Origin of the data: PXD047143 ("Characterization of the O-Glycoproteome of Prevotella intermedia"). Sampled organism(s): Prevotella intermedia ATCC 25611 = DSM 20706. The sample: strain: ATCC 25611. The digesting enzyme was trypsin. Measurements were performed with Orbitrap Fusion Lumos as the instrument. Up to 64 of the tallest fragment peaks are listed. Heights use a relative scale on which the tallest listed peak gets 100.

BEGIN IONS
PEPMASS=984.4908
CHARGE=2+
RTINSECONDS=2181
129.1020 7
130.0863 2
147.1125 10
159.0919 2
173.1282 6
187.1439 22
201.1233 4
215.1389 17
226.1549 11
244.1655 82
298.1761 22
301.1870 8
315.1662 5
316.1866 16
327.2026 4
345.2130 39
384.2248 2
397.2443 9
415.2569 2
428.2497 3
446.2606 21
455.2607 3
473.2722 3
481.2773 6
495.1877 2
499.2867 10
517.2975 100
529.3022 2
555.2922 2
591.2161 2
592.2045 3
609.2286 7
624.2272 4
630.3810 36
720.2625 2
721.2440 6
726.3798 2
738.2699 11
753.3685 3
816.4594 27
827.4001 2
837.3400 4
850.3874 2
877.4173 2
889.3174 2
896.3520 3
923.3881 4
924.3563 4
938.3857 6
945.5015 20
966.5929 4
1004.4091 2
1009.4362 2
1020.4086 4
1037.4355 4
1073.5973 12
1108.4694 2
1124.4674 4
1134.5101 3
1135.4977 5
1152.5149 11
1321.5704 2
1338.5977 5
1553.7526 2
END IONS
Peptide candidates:
1) TITVNTNC[Trioxidation]KEWIATTPK: fairly confident
Calculated monoisotopic mass: 1966.9670 Da
Cleavages seen: 13 of 16
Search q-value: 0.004
Observed mass: 1966.967 Da
Order not shown by the fragments: T1-I2, T6-C8
Fragment annotation:
y5	517.30
y2	244.17
y3	345.21
y6	630.38
y7	816.46
b3-H2O	298.18
a2	187.14
y4	446.26
y8	945.50
b2	215.14
b3	316.19
y9	1073.60
y2-H2O	226.15
b10	1152.51
y5-H2O	499.29
y1	147.11
b4-H2O	397.24
y1-H2O	129.10
TV-CO internal	173.13
b11	1338.60
b10-NH3	1135.50
TVN internal	315.17
TV internal	201.12
y3-H2O	327.20
y4-H2O	428.25
b10-H2O	1134.51
b7-H2O	726.38
y15++	877.42
TNC[Trioxidation]K internal	495.19
b11-NH3	1321.57
immonium W	159.09
b5	529.30
y1-NH3	130.09
b4	415.26